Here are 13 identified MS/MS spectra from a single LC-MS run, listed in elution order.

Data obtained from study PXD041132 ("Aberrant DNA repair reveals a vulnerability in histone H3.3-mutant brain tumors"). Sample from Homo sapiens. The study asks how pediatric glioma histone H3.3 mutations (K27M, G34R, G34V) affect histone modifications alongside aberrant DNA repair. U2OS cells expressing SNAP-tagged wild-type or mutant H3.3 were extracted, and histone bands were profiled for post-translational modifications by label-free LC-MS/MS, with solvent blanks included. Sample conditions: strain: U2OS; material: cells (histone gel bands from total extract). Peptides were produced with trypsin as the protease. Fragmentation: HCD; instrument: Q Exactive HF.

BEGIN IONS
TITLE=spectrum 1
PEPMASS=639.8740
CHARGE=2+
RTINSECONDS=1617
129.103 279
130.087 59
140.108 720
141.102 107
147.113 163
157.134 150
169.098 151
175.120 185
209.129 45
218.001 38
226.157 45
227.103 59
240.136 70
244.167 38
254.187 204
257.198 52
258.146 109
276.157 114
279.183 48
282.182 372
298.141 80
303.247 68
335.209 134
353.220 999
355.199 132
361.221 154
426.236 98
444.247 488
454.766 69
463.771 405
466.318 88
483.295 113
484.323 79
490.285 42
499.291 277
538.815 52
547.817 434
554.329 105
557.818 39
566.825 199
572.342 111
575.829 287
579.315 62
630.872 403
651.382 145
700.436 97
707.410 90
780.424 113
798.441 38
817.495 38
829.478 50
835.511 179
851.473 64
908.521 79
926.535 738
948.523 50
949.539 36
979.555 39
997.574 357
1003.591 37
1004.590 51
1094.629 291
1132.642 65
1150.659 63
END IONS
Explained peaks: y1 147.113, y2 276.157, y4 444.247, y5 572.342, y6 700.436, y7 829.478, y8 926.535, y8²⁺ 463.771, y9 997.574, y9²⁺ 499.291, y10 1094.629, y10²⁺ 547.817, b2 282.182, b3 353.220, b5 579.315, b6 707.410, b7 835.511, b9 1003.591, b10 1132.642, b10²⁺ 566.825, y1-H2O 129.103, y1-NH3 130.087, y2-H2O 258.146, y4-H2O 426.236, y5-H2O 554.329, y8-H2O 908.521, y8-H2O²⁺ 454.766, y9-H2O 979.555, y9-H2O²⁺ 490.285, y10-H2O²⁺ 538.815, b3-H2O 335.209, b7-H2O 817.495, b10-H2O²⁺ 557.818, a1 157.134, a2 254.187, parent-H2O²⁺ 630.872, internal PA-CO 141.102, internal PA 169.098, internal KP 226.157, internal PE 227.103, internal KK 257.198, internal APE 298.141, internal PEK 355.199, internal PEKK 483.295, internal PAPEKK 651.382
Leading candidate: K[+56.0262]PAPEKKPAEK
P(correct): 90%
Calculated monoisotopic mass: 1277.7343 Da; Measured neutral mass: 1277.733 Da

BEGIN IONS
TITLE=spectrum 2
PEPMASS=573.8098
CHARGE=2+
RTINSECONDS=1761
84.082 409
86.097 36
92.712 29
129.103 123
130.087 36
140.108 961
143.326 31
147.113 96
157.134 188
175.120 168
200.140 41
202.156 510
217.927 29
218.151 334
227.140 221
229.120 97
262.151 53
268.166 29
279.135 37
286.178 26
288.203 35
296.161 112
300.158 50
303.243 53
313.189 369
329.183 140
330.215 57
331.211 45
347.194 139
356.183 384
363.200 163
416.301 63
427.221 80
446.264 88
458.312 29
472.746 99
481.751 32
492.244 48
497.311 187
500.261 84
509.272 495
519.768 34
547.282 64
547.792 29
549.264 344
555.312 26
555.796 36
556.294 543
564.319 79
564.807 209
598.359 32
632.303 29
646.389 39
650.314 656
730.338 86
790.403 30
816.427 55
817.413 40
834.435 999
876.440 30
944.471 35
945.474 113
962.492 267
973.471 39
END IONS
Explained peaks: y1 175.120, y2 262.151, y3 363.200, y4 492.244, y5 549.264, y6 650.314, y7 834.435, y8 962.492, y8²⁺ 481.751, b2 313.189, b3 497.311, b4 598.359, y6-H2O 632.303, y7-H2O 816.427, y7-NH3 817.413, y8-NH3 945.474, y8-H2O²⁺ 472.746, b2-NH3 296.161, a1 157.134, parent-H2O²⁺ 564.807, internal K[+56.0262]T-H2O 268.166, internal K[+56.0262]T 286.178
Leading candidate: K[+56.0262]QK[+56.0262]TGETSR
P(correct): 90%
Calculated monoisotopic mass: 1145.6041 Da; Measured neutral mass: 1145.605 Da

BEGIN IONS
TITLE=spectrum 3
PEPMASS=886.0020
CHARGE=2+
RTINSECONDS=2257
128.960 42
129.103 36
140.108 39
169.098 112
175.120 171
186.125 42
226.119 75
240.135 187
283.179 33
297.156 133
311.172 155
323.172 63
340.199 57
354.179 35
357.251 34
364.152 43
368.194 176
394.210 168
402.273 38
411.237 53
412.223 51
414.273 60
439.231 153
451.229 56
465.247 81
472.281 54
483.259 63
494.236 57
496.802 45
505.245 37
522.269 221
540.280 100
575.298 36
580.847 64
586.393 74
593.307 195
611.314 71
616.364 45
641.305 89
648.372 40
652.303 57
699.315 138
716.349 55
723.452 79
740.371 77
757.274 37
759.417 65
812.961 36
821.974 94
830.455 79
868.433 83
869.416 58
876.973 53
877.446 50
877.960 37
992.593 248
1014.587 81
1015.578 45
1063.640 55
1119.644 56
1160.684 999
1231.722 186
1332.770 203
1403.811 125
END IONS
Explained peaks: y3 402.273, y4 586.393, y5 723.452, y8 992.593, y9 1063.640, y10 1160.684, y10²⁺ 580.847, y11 1231.722, y11²⁺ 616.364, y12 1332.770, y13 1403.811, y16²⁺ 821.974, b3 226.119, b4 297.156, b5 368.194, b6 439.231, b7 540.280, b8 611.314, b14²⁺ 593.307, y1-H2O 129.103, y16-H2O²⁺ 812.961, b7-H2O 522.269, a5 340.199, a6 411.237, internal AP 169.098, internal APA 240.135, internal APAA 311.172, internal PAAAT 412.223, internal PAAATA 483.259, internal PAPTAH 575.298
Leading candidate: GAPAAATAPAPTAHK[+56.0262]AK[+56.0262]K
P(correct): 85%
Other candidates: something unlisted [15%]
Calculated monoisotopic mass: 1769.9788 Da; Measured neutral mass: 1769.989 Da

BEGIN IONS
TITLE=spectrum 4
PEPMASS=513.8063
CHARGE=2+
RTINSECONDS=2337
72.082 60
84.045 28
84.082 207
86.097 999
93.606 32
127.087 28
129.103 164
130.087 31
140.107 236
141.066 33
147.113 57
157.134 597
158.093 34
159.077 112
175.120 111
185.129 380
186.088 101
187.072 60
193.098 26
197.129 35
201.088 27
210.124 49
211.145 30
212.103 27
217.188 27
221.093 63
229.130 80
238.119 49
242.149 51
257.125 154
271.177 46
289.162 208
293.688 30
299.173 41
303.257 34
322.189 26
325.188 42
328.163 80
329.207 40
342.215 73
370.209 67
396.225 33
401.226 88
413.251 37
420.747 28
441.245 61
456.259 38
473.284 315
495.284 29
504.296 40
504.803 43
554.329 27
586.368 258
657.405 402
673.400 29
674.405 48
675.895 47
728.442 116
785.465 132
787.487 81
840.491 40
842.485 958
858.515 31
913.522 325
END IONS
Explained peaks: y1 175.120, y3 289.162, y4 473.284, y5 586.368, y5²⁺ 293.688, y6 657.405, y6²⁺ 329.207, y7 728.442, y8 785.465, y9 842.485, y10 913.522, b2 185.129, b3 242.149, b4 299.173, b5 370.209, b6 441.245, b7 554.329, y1-NH3 158.093, y4-NH3 456.259, a2 157.134, a4 271.177, a5 342.215, a6 413.251, parent-H2O²⁺ 504.803, internal AGG 186.088, internal AGGA 257.125, imm(L/I) 86.097
Leading candidate: LAGGAAIK[+56.0262]GGR
P(correct): 90%
Calculated monoisotopic mass: 1025.5982 Da; Measured neutral mass: 1025.598 Da

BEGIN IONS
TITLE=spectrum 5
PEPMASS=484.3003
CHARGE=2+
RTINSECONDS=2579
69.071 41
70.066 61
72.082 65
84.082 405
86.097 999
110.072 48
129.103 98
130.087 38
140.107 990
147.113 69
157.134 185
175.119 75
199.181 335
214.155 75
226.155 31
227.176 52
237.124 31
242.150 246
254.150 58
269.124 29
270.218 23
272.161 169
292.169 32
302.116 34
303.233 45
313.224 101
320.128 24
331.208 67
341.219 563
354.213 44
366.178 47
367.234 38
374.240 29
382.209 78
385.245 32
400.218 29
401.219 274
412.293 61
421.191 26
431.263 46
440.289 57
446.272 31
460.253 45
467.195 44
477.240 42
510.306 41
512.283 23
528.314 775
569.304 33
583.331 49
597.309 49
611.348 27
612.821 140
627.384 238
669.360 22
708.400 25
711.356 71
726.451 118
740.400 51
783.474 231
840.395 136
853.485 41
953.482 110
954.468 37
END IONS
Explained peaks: y1 147.113, y4 374.240, y5 431.263, y6 528.314, y7 627.384, y8 726.451, y9 783.474, b2 242.150, b3 341.219, b4 440.289, b8 708.400, y1-H2O 129.103, y1-NH3 130.087, a1 157.134, a2 214.155, a3 313.224, a4 412.293, internal VPG 254.150, internal PGGG 269.124, internal PGGGL 382.209, imm(P) 70.066, imm(V) 72.082, imm(K-NH3) 84.082, imm(L/I) 86.097
Leading candidate: K[+56.0262]GVVPGGGLK
P(correct): 90%
Calculated monoisotopic mass: 966.5862 Da; Measured neutral mass: 966.586 Da

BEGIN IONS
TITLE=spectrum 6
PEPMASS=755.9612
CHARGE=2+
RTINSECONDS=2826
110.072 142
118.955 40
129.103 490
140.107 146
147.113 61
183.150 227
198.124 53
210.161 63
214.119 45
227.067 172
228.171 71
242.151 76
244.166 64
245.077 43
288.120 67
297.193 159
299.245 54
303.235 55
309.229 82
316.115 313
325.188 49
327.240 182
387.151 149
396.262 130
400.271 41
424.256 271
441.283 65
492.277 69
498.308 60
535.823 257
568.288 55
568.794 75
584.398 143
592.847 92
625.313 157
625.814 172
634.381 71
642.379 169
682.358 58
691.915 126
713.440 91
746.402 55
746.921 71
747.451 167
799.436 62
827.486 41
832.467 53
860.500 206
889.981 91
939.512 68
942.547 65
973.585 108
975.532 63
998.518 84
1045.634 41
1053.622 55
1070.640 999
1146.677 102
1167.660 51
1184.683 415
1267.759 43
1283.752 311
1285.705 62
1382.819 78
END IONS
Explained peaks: y1 147.113, y2 244.166, y3 400.271, y6 860.500, y7 973.585, y8 1070.640, y8²⁺ 535.823, y9 1184.683, y9²⁺ 592.847, y10 1283.752, y10²⁺ 642.379, y11 1382.819, y11²⁺ 691.915, b2 228.171, b3 327.240, b4 441.283, b10 1267.759, b10²⁺ 634.381, y1-H2O 129.103, y8-NH3 1053.622, y9-NH3 1167.660, b2-H2O 210.161, b3-H2O 309.229, b4-NH3 424.256, a3 299.245, parent-NH3²⁺ 747.451, internal VN 214.119, internal NPL 325.188
Leading candidate: KVVNPLFEK[+56.0262]RPK
P(correct): 90%
Calculated monoisotopic mass: 1509.9031 Da; Measured neutral mass: 1509.908 Da

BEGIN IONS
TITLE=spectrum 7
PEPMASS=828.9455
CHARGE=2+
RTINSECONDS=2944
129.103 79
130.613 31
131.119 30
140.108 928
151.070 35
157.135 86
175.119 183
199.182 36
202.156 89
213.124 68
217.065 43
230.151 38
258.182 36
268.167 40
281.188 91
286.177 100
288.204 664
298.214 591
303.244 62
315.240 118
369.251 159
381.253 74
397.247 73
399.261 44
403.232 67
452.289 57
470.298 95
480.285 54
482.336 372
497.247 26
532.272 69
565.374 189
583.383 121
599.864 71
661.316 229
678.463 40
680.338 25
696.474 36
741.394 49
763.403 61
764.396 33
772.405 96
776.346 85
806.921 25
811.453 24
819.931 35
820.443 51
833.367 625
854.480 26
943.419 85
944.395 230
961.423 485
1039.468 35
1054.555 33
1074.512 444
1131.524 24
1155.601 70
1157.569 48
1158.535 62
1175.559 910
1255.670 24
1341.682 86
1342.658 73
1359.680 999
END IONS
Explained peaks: y1 175.119, y2 288.204, y3 403.232, y4 532.272, y5 661.316, y6 776.346, y7 833.367, y8 961.423, y9 1074.512, y10 1175.559, y11 1359.680, y11²⁺ 680.338, y12²⁺ 772.405, b2 298.214, b3 482.336, b4 583.383, b5 696.474, y8-H2O 943.419, y8-NH3 944.395, y10-NH3 1158.535, y11-NH3 1342.658, y12-H2O²⁺ 763.403, b2-NH3 281.188, b4-H2O 565.374, b5-H2O 678.463, internal K[+56.0262]T-CO 258.182, internal K[+56.0262]T-H2O 268.167, internal K[+56.0262]T 286.177, internal K[+56.0262]K[+56.0262] 369.251, internal K[+56.0262]TI-H2O 381.253, internal K[+56.0262]TI 399.261, internal K[+56.0262]K[+56.0262]T-H2O 452.289, internal K[+56.0262]K[+56.0262]T 470.298
Leading candidate: IK[+56.0262]K[+56.0262]TIQGDEEDLR
P(correct): 90%
Calculated monoisotopic mass: 1655.8730 Da; Measured neutral mass: 1655.876 Da

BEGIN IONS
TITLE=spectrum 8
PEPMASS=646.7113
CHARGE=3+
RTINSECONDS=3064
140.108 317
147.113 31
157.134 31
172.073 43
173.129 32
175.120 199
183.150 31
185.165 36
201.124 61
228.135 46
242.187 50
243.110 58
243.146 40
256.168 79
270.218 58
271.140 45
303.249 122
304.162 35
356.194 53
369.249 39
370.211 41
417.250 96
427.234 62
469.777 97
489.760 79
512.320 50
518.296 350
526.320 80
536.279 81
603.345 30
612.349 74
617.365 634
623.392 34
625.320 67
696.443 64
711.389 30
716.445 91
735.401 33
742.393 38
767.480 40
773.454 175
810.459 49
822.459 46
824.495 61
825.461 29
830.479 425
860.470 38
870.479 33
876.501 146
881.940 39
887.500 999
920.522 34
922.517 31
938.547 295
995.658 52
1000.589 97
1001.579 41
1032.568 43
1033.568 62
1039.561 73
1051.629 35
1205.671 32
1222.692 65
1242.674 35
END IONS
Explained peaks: y1 175.120, y2 304.162, y3 417.250, y4 518.296, y5 617.365, y7 773.454, y8 830.479, y9 887.500, y10 1000.589, y13 1242.674, b2 242.187, b5 512.320, b6 696.443, b7 767.480, b8 824.495, b9 938.547, b9²⁺ 469.777, b10 1051.629, b10²⁺ 526.320, b13 1222.692, y9-NH3 870.479, b13-NH3 1205.671, b13-NH3²⁺ 603.345, internal NG 172.073, internal VT-CO 173.129, internal VT 201.124, internal NL 228.135, internal AGN 243.110, internal K[+56.0262]A 256.168, internal VNG 271.140, internal NGK[+56.0262] 356.194, internal GK[+56.0262]AG 370.211, internal NGK[+56.0262]A 427.234
Leading candidate: IKVNGK[+56.0262]AGNLGGGVVTIER
P(correct): 90%
Calculated monoisotopic mass: 1937.1058 Da; Measured neutral mass: 1937.112 Da

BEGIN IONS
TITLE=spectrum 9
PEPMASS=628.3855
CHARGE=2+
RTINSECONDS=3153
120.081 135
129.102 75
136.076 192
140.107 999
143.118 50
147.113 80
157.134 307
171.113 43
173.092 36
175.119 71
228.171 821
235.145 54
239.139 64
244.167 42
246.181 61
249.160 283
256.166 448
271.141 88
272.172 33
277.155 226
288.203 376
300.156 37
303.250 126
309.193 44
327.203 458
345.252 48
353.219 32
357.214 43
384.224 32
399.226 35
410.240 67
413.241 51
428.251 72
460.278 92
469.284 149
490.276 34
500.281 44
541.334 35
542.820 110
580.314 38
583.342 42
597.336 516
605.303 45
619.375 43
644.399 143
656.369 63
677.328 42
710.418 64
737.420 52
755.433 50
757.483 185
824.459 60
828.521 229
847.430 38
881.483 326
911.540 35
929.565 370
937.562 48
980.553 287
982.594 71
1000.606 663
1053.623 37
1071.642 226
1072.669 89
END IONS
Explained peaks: y1 147.113, y2 246.181, y3 345.252, y4 460.278, y5 644.399, y6 757.483, y7 828.521, y8 929.565, y9 1000.606, y10 1071.642, b2 256.166, b3 327.203, b4 428.251, y1-H2O 129.102, y9-H2O 982.594, y10-H2O 1053.623, b2-NH3 239.139, b3-H2O 309.193, b4-H2O 410.240, a1 157.134, a2 228.171, parent-H2O²⁺ 619.375, internal AT 173.092, internal K[+56.0262]D 300.156, internal ATAL 357.214, internal K[+56.0262]DV 399.226, internal LK[+56.0262]D 413.241
Leading candidate: K[+56.0262]AATALK[+56.0262]DVVK
P(correct): 90%
Calculated monoisotopic mass: 1254.7547 Da; Measured neutral mass: 1254.756 Da

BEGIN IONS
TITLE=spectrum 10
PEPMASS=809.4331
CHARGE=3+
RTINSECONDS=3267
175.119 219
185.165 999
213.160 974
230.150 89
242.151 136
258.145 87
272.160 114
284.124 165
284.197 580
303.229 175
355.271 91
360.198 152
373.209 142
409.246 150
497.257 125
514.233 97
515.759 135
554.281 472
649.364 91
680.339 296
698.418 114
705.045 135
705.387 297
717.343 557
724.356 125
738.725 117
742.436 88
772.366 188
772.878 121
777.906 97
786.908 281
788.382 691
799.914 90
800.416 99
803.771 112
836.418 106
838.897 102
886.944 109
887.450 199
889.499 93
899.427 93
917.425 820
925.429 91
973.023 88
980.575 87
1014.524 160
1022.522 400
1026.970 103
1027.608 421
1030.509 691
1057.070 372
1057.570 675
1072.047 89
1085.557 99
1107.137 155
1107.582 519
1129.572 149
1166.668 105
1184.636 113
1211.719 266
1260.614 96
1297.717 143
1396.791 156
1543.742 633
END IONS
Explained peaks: y1 175.119, y3 360.198, y4 497.257, y5 554.281, y6 717.343, y7 788.382, y8 917.425, y9 1030.509, y9²⁺ 515.759, y10 1129.572, y11 1260.614, y14 1543.742, y14²⁺ 772.366, y15²⁺ 836.418, y16²⁺ 886.944, y18²⁺ 1022.522, y19²⁺ 1072.047, y20²⁺ 1107.582, b2 213.160, b3 284.197, b11 1166.668, b12 1297.717, b12²⁺ 649.364, b13 1396.791, a2 185.165, internal TK 230.150, internal AVS 258.145, internal SK[+56.0262] 272.160, internal PAD 284.124, internal SK[+56.0262]T 373.209, internal PADMV 514.233, y16²⁺ isotope 887.450
Leading candidate: LVAVSK[+56.0262]TKPADMVIEAYGHGQR
P(correct): 90%
Calculated monoisotopic mass: 2425.2788 Da; Measured neutral mass: 2425.277 Da

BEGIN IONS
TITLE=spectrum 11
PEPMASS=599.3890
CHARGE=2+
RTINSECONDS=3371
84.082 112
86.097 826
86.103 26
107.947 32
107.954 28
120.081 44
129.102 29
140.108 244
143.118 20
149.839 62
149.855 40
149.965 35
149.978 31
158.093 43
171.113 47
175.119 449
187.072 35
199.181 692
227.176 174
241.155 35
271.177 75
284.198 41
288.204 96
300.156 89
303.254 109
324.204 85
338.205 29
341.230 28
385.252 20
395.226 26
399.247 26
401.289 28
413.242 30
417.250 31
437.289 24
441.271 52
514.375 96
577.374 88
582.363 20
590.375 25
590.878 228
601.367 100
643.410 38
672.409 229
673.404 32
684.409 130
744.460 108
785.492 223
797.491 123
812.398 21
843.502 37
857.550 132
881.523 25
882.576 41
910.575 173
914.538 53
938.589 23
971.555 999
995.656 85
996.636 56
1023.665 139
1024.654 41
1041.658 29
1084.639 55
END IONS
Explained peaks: y1 175.119, y2 288.204, y3 401.289, y4 514.375, y5 643.410, y6 744.460, y7 857.550, b2 341.230, b5 684.409, b6 797.491, b6²⁺ 399.247, b7 910.575, b8 1023.665, y1-NH3 158.093, y2-NH3 271.177, b2-NH3 324.204, b3-NH3 437.289, a7 882.576, parent-NH3²⁺ 590.878, internal LL-CO 199.181, internal LL 227.176, imm(L/I) 86.097
Leading candidate: K[+56.0262]RLTELLLR
P(correct): 85%
Other candidates: something unlisted [15%]
Calculated monoisotopic mass: 1196.7605 Da; Measured neutral mass: 1196.763 Da

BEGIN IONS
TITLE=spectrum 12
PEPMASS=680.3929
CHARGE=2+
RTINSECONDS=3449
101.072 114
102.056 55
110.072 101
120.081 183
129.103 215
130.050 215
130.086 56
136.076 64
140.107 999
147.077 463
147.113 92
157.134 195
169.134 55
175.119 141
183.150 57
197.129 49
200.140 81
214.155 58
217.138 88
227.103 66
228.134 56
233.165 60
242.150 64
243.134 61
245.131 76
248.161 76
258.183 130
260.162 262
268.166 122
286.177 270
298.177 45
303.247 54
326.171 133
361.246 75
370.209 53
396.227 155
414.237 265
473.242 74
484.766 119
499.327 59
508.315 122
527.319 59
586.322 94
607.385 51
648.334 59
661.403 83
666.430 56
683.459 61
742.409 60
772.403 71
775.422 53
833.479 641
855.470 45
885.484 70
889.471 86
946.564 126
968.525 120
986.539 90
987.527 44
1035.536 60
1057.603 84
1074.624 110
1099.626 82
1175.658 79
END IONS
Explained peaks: y1 147.113, y2 248.161, y3 361.246, y4 508.315, y5 607.385, y7 833.479, y8 946.564, y9 1074.624, b2 286.177, b3 414.237, b4 527.319, y1-H2O 129.103, y1-NH3 130.086, y9-NH3 1057.603, b2-H2O 268.166, b3-H2O 396.227, a1 157.134, a2 258.183, a4 499.327, internal PEV 326.171, internal PEVF 473.242, internal PEVFL 586.322, imm(Q) 101.072, imm(E) 102.056, imm(F) 120.081
Leading candidate: K[+56.0262]TQIPEVFLTK
P(correct): 90%
Calculated monoisotopic mass: 1358.7810 Da; Measured neutral mass: 1358.771 Da

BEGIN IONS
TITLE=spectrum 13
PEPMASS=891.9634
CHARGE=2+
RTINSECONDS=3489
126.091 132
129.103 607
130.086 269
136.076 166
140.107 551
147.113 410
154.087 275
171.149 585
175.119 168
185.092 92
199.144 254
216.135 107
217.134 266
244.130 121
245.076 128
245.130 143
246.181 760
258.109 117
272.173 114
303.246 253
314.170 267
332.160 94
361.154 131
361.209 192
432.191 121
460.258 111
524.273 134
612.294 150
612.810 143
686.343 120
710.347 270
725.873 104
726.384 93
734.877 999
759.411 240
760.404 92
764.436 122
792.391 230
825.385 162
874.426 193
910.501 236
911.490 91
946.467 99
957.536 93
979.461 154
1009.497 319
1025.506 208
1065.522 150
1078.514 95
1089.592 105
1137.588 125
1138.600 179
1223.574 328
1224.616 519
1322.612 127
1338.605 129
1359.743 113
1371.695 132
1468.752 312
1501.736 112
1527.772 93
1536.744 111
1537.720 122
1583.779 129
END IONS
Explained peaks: y1 147.113, y2 246.181, y3 361.209, y4 524.273, y5 710.347, y6 825.385, y7 1009.497, y8 1137.588, y9 1224.616, y9²⁺ 612.810, y10 1371.695, y10²⁺ 686.343, y11 1468.752, y11²⁺ 734.877, y12 1583.779, y12²⁺ 792.391, b2 199.144, b3 314.170, b8 957.536, b12 1536.744, y1-H2O 129.103, y1-NH3 130.086, y11-H2O²⁺ 725.873, a2 171.149, internal SK 216.135, internal PF-CO 217.134, internal PF 245.130, internal PFS 332.160, internal PFSK 460.258, imm(Y) 136.076, y8 isotope 1138.600
Leading candidate: VVDPFSKK[+56.0262]DWYDVK selected as M+1
P(correct): 90%
Calculated monoisotopic mass: 1780.9036 Da; Measured neutral mass: 1781.912 Da (M+1 peak)